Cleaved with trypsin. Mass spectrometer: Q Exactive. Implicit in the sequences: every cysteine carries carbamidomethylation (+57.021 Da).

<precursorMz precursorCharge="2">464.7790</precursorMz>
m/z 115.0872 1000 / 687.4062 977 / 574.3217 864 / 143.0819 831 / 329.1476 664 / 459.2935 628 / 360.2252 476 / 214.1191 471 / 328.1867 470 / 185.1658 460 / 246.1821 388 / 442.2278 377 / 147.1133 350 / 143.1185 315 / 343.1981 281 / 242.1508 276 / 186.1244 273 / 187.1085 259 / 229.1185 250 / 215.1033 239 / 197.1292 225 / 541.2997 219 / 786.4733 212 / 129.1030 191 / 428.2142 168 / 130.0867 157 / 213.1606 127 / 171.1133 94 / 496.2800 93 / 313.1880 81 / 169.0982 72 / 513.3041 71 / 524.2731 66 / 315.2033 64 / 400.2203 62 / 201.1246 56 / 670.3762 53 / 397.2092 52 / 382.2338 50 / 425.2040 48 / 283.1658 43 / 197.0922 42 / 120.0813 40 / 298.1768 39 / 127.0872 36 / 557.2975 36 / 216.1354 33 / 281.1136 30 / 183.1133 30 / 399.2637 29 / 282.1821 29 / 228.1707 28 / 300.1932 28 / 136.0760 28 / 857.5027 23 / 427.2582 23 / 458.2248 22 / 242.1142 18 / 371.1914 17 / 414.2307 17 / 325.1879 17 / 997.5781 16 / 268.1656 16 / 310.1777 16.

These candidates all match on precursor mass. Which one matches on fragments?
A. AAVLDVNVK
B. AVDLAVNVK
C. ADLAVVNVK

Option A, AAVLDVNVK. b and y ions that find a matching peak: 9 for A, 6 for B and 7 for C.

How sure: confident
Fragment matches: 115.0872 a(2), 129.1030 y(1)-H2O, 130.0867 y(1)-NH3, 143.0819 b(2), 143.1185 internal AV-CO, 147.1133 y(1), 171.1133 internal AV, 185.1658 internal VL-CO, 186.1244 internal VN-CO, 187.1085 internal DV-CO, 201.1246 internal LD-CO, 213.1606 internal VL, 214.1191 internal VN, 215.1033 internal DV, 228.1707 y(2)-H2O, 229.1185 internal LD, 242.1508 b(3), 246.1821 y(2), 313.1880 internal VNV, 328.1867 internal VLD, 329.1476 internal DVN, 343.1981 y(3)-NH3, 360.2252 y(3), 427.2582 internal VLDV, 428.2142 internal DVNV, 442.2278 internal LDVN, 459.2935 y(4), 557.2975 y(5)-NH3, 574.3217 y(5), 670.3762 y(6)-NH3, 687.4062 y(6), 786.4733 y(7)